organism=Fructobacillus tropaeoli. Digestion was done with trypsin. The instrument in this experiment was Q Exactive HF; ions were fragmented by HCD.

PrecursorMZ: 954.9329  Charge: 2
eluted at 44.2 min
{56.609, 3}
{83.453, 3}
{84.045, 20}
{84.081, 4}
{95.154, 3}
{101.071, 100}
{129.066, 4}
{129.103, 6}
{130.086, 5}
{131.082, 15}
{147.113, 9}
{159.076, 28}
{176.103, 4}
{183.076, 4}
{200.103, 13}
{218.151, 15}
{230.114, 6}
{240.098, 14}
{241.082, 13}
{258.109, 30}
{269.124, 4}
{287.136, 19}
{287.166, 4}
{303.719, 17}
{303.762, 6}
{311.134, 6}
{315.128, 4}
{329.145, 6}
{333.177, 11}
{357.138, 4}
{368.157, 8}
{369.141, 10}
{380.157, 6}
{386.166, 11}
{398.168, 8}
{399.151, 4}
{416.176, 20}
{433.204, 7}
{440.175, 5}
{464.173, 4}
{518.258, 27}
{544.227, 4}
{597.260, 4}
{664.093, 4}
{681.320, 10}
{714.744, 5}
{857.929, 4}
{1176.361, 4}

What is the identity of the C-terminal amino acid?
Lysine [K].

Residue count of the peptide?
The peptide is 18 residues long.

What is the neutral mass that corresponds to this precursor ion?
Mass (neutral) 1907.851 Da, computed as (m/z − 1.00728) × 2.

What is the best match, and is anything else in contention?
1) SAQEQADADLAQYGQDAK (99%)

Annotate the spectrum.
147.113 = y1; 218.151 = y2; 333.177 = y3; 518.258 = y5; 681.320 = y6; 159.076 = b2; 287.136 = b3; 416.176 = b4; 544.227 = b5; 129.103 = y1-H2O; 130.086 = y1-NH3; 269.124 = b3-H2O; 398.168 = b4-H2O; 399.151 = b4-NH3; 597.260 = b6-H2O; 131.082 = a2; 258.109 = ADA internal; 311.134 = AQE-H2O internal; 315.128 = QAD internal; 329.145 = AQE internal; 368.157 = QEQ-H2O internal; 386.166 = QEQ internal; 84.045 = imm E-H2O; 84.081 = imm K-NH3; 101.071 = imm Q

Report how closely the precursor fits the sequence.
Theory gives m/z 954.9321; the error is then +0.8 ppm.

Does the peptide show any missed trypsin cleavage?
None.

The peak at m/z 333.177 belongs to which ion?
That's y3 at m/z 333.177, in other words the last 3 residues (DAK), charge 1+.